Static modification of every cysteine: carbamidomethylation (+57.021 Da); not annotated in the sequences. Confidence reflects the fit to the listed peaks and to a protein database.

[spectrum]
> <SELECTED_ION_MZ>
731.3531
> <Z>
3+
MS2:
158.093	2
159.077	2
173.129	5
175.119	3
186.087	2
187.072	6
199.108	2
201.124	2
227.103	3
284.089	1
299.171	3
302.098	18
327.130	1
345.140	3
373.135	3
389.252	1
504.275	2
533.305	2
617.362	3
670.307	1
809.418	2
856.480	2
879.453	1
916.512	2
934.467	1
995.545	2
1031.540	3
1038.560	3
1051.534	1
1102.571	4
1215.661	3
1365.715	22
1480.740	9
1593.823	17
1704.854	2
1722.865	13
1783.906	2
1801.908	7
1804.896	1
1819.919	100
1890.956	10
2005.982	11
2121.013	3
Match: ADDAPELDGTRLEFELSASR
Probability correct: 0.99
Elemental formula: C92H146N26O36 | Mass error: -0.8 ppm | Share of listed intensity explained: 87% | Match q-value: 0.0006
Peak assignments:
* 158.093 = y1-NH3
* 159.077 = a2
* 173.129 = int LS-CO
* 175.119 = y1
* 187.072 = b2
* 199.108 = int PE-CO
* 201.124 = int LS
* 227.103 = int PE
* 284.089 = b3-H2O
* 302.098 = b3
* 345.140 = a4
* 373.135 = b4
* 533.305 = y5
* 809.418 = y7
* 1051.534 = y9
* 1365.715 = y12
* 1480.740 = y13
* 1593.823 = y14
* 1704.854 = y15-H2O
* 1722.865 = y15
* 1801.908 = y16-H2O
* 1819.919 = y16
* 1890.956 = y17
* 2005.982 = y18
* 2121.013 = y19

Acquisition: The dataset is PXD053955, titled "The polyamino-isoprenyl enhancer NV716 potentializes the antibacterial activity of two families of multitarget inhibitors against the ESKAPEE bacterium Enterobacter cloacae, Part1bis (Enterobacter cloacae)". The sample derives from Enterobacter cloacae. Sample conditions: strain: ATCC 23355; material: cell lysate; extract: streptavidin enrichment of click-labelled proteins. Digestion: trypsin. Instrument of acquisition: Q Exactive Plus. Processing: isotope clusters collapsed and converted to charge 1; other peaks left as measured.